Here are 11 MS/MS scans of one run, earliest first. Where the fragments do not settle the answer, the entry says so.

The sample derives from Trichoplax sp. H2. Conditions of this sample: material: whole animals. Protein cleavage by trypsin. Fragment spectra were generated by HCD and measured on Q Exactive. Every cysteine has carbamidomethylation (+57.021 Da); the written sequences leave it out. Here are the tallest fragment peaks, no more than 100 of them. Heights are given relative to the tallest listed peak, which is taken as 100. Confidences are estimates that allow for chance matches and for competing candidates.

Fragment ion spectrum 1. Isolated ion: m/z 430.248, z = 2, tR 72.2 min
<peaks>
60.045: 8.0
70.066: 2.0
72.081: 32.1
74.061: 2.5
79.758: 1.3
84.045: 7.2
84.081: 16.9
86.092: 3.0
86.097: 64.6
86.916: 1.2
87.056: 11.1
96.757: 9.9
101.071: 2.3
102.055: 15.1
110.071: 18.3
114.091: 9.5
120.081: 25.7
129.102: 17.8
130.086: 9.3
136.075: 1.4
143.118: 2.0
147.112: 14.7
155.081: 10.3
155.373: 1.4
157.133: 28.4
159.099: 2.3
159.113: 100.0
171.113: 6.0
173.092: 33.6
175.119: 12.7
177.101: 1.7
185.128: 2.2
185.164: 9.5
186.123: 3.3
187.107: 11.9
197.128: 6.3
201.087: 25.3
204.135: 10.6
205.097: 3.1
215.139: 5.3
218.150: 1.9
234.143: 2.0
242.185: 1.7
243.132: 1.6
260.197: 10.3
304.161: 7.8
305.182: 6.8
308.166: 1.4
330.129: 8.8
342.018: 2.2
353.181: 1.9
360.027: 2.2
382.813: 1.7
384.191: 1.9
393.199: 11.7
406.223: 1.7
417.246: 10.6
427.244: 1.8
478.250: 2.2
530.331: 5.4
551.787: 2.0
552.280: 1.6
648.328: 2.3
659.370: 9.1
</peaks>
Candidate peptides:
#1 IESLIER (uncertain)
Measured neutral mass: 858.481 Da
Peak labels:
- immonium S, 60.045
- immonium E-H2O, 84.045
- immonium L/I, 86.097
- immonium E, 102.055
- y1+, 175.119
- a2+, 215.139
- b2+, 243.132
- y2+, 304.161
- y3+, 417.246
- y4+, 530.331

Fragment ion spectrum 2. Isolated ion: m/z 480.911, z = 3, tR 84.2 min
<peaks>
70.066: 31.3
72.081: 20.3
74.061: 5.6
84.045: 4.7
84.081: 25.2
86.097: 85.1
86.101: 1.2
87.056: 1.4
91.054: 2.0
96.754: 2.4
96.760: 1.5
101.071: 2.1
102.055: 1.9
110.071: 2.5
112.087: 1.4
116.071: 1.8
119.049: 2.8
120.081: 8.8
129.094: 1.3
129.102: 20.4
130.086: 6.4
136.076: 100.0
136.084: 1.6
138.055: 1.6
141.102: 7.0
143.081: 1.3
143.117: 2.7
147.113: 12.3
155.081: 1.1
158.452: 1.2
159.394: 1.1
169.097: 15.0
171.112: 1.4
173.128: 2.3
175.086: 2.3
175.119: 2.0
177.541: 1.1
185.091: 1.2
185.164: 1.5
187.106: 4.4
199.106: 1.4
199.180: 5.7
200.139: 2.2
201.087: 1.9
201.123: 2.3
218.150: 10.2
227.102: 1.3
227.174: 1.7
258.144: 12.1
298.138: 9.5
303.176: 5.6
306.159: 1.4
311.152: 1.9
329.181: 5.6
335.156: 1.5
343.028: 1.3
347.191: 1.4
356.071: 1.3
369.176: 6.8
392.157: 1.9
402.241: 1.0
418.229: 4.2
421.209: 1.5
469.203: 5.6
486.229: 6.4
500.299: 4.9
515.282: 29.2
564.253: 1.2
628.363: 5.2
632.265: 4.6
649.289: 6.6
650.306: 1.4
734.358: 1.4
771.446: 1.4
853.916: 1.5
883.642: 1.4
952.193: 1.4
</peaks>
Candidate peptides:
#1 KENNYYLPAEAK selected as M+1 (probable)
Measured neutral mass: 1439.711 Da (M+1 peak)
Stretches of unproven order: K1-E2
Peak labels:
- immonium P, 70.066
- y1++, 74.061
- immonium E-H2O, 84.045
- immonium K-NH3, 84.081
- immonium L/I, 86.097
- immonium N, 87.056
- immonium E, 102.055
- y1-H2O+, 129.102
- y1-NH3+, 130.086
- immonium Y, 136.076
- internal PA-CO, 141.102
- y1+, 147.113
- internal PA, 169.097
- y2-H2O+, 200.139
- internal AE, 201.087
- y2-NH3+, 201.123
- y2+, 218.150
- b2+, 258.144
- internal PAE, 298.138
- y3-H2O+, 329.181
- y3+, 347.191
- internal PAEA, 369.176
- internal NNY, 392.157
- y4+, 418.229
- b4-NH3+, 469.203
- b4+, 486.229
- y5+, 515.282
- y6+, 628.363
- b5-NH3+, 632.265
- b5+, 649.289

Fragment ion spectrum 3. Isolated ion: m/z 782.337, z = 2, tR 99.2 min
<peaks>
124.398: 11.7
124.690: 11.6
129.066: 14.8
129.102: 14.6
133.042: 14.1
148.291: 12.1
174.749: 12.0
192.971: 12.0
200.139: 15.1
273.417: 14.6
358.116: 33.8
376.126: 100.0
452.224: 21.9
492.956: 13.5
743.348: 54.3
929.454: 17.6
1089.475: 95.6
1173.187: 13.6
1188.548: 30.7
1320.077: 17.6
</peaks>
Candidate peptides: not identified
Measured neutral mass: 1562.659 Da

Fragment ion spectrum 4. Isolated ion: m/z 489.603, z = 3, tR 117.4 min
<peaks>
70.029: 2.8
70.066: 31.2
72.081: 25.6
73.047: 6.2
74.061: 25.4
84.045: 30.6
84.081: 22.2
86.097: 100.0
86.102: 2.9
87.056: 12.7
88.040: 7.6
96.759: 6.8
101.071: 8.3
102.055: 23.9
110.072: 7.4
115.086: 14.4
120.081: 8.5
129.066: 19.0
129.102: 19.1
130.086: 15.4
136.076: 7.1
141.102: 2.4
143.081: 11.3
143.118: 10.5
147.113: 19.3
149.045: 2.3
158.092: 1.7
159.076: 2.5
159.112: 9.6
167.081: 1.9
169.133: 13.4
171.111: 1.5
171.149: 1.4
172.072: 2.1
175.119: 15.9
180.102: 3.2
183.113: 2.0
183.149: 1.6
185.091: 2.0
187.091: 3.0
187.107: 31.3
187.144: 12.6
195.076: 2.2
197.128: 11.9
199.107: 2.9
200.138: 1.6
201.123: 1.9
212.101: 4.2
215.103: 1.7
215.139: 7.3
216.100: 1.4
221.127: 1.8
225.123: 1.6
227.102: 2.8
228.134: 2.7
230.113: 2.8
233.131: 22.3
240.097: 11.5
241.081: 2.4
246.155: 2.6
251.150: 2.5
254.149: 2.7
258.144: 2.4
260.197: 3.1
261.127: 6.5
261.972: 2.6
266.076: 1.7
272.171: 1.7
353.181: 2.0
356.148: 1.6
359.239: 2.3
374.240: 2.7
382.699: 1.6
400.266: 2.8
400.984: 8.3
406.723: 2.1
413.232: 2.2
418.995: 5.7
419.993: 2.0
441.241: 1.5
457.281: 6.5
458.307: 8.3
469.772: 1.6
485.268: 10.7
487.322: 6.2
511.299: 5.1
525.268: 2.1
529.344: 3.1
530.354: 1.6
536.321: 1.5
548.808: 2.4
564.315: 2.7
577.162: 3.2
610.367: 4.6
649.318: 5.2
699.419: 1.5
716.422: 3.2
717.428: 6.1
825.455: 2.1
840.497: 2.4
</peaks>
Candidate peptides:
#1 EQLTGLSQVNHIK (probable)
Measured neutral mass: 1465.787 Da
Stretches of unproven order: E1-L3, T4-G5, S7-Q8, N10-H11
Peak labels:
- immonium V, 72.081
- y1++, 74.061
- immonium E-H2O, 84.045
- immonium K-NH3, 84.081
- immonium L/I, 86.097
- immonium N, 87.056
- immonium Q, 101.071
- a1+, 102.055
- immonium H, 110.072
- y1-H2O+, 129.102
- y1-NH3+, 130.086
- y1+, 147.113
- a2+, 230.113
- b2-H2O+, 240.097
- b2-NH3+, 241.081
- internal GLS, 258.144
- y2+, 260.197
- b3-H2O+, 353.181
- y7++, 413.232
- y8++, 469.772
- y4+, 511.299
- y10++, 548.808
- y5+, 610.367
- y7+, 825.455

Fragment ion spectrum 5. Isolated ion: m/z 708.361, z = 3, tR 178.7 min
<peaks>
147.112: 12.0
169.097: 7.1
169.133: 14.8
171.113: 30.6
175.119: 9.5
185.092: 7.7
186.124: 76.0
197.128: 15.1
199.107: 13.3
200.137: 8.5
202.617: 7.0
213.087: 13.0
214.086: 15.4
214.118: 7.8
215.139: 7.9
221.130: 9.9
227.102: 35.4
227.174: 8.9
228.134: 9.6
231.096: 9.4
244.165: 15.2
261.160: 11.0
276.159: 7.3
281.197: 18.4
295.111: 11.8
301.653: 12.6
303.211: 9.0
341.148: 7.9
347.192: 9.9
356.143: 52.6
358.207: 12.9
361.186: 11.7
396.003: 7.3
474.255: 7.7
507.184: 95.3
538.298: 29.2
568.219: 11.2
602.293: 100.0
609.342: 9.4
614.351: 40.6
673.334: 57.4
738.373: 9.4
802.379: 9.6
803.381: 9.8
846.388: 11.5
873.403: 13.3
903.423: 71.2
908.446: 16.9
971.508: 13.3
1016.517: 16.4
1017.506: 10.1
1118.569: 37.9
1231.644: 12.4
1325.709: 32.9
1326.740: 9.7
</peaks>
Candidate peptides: no reliable match
Measured neutral mass: 2122.061 Da

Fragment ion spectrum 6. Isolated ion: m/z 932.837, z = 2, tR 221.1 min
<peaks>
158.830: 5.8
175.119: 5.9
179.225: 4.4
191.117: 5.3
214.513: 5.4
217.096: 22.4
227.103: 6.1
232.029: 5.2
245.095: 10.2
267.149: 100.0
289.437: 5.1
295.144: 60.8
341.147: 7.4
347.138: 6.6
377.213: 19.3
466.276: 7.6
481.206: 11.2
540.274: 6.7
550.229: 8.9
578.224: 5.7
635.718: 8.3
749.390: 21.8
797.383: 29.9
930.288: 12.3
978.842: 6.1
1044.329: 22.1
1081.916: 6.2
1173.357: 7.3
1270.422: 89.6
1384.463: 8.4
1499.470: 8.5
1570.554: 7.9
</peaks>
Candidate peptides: unidentified
Measured neutral mass: 1863.659 Da

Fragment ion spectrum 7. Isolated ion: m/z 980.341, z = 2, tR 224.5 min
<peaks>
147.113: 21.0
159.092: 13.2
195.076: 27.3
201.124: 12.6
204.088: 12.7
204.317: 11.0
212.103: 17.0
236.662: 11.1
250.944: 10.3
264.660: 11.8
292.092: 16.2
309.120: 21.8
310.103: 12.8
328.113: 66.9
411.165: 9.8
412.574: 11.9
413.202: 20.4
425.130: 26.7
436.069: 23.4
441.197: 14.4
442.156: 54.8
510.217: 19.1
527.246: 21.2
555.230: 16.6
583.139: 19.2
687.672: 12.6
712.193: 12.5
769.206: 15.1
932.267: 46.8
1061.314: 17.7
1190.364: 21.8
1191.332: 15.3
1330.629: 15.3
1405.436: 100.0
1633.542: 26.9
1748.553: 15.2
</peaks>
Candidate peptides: none found
Measured neutral mass: 1958.667 Da

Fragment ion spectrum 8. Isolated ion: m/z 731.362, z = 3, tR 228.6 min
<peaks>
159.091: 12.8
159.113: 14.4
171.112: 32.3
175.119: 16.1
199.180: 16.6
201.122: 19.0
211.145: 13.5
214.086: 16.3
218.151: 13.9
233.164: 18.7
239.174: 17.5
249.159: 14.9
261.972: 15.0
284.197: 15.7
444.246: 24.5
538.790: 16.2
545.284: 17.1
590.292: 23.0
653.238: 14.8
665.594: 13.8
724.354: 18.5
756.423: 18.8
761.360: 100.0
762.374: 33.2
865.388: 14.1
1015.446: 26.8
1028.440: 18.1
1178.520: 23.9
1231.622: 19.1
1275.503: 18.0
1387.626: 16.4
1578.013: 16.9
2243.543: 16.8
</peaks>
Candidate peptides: not identified
Measured neutral mass: 2191.064 Da

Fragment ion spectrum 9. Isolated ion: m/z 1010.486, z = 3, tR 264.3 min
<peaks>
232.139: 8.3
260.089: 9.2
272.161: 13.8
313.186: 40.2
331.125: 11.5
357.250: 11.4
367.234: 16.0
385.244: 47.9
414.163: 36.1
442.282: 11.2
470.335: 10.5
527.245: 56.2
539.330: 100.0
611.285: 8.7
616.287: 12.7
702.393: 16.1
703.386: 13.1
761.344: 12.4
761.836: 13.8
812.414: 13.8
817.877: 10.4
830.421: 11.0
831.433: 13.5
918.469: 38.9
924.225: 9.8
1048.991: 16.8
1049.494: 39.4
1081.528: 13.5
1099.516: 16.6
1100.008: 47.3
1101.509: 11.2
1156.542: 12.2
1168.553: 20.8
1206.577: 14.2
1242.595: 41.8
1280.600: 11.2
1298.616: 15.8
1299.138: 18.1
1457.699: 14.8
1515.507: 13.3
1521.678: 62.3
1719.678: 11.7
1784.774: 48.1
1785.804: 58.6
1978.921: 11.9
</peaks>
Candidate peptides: not identified
Measured neutral mass: 3028.436 Da

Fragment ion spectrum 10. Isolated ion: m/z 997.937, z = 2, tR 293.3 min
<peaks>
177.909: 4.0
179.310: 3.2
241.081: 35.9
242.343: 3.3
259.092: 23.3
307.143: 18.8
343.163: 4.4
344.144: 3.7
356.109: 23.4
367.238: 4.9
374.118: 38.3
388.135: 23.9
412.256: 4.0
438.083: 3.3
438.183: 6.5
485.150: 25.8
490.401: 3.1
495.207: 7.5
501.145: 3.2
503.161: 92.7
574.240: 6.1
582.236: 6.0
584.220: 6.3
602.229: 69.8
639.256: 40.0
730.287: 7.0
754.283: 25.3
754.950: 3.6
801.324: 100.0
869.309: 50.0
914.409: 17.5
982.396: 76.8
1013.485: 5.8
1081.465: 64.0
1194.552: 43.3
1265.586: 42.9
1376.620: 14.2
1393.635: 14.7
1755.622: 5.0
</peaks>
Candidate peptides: unassigned
Measured neutral mass: 1993.859 Da

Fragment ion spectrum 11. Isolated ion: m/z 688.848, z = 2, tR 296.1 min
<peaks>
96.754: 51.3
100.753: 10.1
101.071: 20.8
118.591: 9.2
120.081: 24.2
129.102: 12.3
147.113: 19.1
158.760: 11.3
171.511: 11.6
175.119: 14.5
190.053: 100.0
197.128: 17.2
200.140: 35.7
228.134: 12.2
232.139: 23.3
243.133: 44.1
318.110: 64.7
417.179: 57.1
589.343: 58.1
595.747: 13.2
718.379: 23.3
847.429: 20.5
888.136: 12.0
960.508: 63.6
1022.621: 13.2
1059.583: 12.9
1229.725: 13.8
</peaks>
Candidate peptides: unknown
Measured neutral mass: 1375.681 Da